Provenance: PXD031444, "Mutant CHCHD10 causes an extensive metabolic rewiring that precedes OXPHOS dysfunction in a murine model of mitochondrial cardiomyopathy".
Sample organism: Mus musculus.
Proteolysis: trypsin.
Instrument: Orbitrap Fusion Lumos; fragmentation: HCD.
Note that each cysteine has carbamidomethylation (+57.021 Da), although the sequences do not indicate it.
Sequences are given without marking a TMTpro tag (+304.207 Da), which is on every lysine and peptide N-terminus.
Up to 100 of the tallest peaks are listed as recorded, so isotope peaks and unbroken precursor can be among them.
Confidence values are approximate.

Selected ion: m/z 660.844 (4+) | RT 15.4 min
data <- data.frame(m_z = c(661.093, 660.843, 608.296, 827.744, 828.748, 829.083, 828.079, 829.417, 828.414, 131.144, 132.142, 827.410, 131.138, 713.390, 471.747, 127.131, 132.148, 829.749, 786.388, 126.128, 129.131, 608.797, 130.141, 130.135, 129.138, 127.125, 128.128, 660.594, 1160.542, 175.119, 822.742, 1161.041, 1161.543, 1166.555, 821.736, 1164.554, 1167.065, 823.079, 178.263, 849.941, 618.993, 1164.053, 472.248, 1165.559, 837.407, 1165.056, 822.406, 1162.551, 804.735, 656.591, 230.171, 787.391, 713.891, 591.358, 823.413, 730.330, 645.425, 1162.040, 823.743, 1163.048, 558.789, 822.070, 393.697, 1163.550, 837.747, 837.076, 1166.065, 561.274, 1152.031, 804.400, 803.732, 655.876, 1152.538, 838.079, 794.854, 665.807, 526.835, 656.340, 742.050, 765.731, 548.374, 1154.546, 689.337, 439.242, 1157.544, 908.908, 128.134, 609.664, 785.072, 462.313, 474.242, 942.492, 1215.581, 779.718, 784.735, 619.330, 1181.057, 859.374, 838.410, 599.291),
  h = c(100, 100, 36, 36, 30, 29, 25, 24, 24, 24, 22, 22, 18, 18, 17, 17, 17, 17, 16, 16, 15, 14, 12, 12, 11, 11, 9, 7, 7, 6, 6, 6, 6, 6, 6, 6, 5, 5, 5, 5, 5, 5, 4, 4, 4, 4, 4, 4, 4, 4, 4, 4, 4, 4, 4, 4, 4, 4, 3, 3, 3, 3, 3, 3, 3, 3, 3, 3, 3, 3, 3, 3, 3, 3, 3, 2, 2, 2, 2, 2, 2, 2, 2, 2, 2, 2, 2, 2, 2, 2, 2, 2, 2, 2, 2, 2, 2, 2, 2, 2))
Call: SKVEEEDTGDRPGASGAGNR 0.99
Formula: C95[13C]14H180N30[15N]4O41
Theoretical neutral mass: 2639.3396 Da
Share of listed intensity explained: 61%
Backbone bonds with an ion: 15 of 19
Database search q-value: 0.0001
Protein match: EH domain binding protein 1-like 1 (Ehbp1l1, E9QP49)
Measured neutral mass: 2639.347 Da
Annotated peaks:
y1: 175.119
y5: 474.242
y6: 561.274
y8: 689.337
y9: 786.388
y9^2: 393.697
y10: 942.492
y10^2: 471.747
y13: 1215.581
y13^2: 608.296
y14^2: 665.807
y15^2: 730.330
y16^2: 794.854
y17^2: 859.374
y18^2: 908.908
b3^2: 462.313
b4^2: 526.835
b5^2: 591.358
b6^2: 655.876
b7^2: 713.390
b10^2: 849.941
b11^3: 618.993
b16^3: 742.050
b17^3: 765.731
b18^3: 784.735
y13-18^2: 599.291
p-18^4: 656.340
p-17^4: 656.591
p^4: 660.843
tag reporter: 126.128
tag reporter: 127.125
tag reporter: 127.131
tag reporter: 128.128
tag reporter: 128.134
tag reporter: 129.131
tag reporter: 129.138
tag reporter: 130.135
tag reporter: 130.141
tag reporter: 131.138
tag reporter: 131.144
tag reporter: 132.142
tag reporter: 132.148
y10^2 M+1: 472.248
y13^2 M+1: 608.797
b11^3 M+1: 619.330
p^4 M+1: 661.093
b7^2 M+1: 713.891
b18^3 M+1: 785.072
y9 M+1: 787.391